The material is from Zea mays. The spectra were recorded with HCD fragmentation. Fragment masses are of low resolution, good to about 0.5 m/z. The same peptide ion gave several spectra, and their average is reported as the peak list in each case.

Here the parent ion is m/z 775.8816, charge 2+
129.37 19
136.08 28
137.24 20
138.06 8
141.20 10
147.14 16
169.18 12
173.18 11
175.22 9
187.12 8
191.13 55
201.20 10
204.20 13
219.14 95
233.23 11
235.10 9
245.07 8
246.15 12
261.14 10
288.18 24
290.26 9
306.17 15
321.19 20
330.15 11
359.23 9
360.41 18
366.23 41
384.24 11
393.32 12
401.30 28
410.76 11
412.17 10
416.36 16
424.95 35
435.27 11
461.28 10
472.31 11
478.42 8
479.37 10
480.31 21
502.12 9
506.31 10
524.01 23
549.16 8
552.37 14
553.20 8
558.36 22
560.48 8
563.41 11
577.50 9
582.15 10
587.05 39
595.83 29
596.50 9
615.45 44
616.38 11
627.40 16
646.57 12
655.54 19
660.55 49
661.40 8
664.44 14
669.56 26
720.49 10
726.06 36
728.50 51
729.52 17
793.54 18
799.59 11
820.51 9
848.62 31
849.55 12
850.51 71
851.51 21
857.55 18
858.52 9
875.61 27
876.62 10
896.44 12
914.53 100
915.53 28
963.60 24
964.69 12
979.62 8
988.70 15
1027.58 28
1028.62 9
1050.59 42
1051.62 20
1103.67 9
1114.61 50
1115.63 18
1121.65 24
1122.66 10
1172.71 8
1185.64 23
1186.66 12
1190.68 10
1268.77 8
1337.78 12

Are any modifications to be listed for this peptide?
Yes. Modification entry: oxidation on M12.

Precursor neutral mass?
Result 1549.749 Da; calc: (m/z − 1.00728) × 2.

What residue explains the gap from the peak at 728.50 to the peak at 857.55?
The observed gap, 129.05, agrees with the residue mass of glutamate (E), 129.04.

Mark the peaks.
147.14 → y1
246.15 → y2
393.32 → y3
480.31 → y4
627.40 → y5
728.50 → y6
857.55 → y7
914.53 → y8
1027.58 → y9
1114.61 → y10
1185.64 → y11
219.14 → b2
366.23 → b3
201.20 → b2-H2O
506.31 → b5-H2O
191.13 → a2
729.52 → y6 13C
858.52 → y7 13C
915.53 → y8 13C
1028.62 → y9 13C
1115.63 → y10 13C
1186.66 → y11 13C

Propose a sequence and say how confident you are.
FAFASLGETFSM[+15.9949]VK
Conf.: confident

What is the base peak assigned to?
Peak m/z 914.53 -> y8: the last 8 residues (GETFSMVK), charge 1+.

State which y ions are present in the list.
y1, y2, y3, y4, y5, y6, y7, y8, y9, y10 and y11.